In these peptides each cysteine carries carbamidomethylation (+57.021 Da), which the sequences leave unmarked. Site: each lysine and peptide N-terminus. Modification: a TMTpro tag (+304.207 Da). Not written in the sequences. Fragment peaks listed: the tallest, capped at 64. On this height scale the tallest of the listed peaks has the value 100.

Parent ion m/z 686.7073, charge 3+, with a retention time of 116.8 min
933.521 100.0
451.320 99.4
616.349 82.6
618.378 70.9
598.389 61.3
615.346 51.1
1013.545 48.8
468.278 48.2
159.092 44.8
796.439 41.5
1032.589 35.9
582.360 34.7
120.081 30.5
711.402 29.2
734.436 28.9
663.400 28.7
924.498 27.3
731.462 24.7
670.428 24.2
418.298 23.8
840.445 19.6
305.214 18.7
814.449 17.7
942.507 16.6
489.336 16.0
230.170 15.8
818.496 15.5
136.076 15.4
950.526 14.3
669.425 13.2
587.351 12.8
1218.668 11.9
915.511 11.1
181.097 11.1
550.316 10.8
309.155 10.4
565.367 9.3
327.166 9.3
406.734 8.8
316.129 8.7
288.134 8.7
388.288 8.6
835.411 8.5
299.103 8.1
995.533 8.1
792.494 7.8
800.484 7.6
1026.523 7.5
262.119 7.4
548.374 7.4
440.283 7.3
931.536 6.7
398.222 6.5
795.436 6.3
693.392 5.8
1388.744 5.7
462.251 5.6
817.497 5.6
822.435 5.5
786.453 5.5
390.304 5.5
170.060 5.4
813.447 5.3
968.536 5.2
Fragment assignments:
- immonium W, 159.092
- int. WE-CO, 288.134
- cleaved tag, 305.214
- int. WE, 316.129
- a1, 390.304
- b1, 418.298
- y1, 451.320
- b2, 489.336
- y2, 582.360
- b3, 618.378
- y3-H2O, 693.392
- y3, 711.402
- b4, 731.462
- b5-H2O, 800.484
- b5, 818.496
- y4-H2O, 822.435
- y4, 840.445
- b6-H2O, 915.511
- b6, 933.521
- y5, 1026.523
- b7, 1032.589
- b8, 1218.668
Hits:
1. LAEISDVWEEMK (0.99)
Mods: only the fixed ones
Molecular formula: C80[13C]14H150N16[15N]4O28S
Calculated monoisotopic mass: 2057.1000 Da
Mass error: +0.0 ppm
Cleavages seen: 11 of 11
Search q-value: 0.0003
Protein match: Spectrin beta chain, non-erythrocytic 1 (Sptbn1, Q62261)
Location: 1037-1048
Measured neutral mass: 2057.100 Da
Order not fixed by the main ion series: none

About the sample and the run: The biological source of the sample is Mus musculus. Recorded for this sample: material: chondrocytes; extract: total protein (unenriched); fraction: 02. The sample was digested using trypsin. For these measurements the instrument was Orbitrap Fusion Lumos.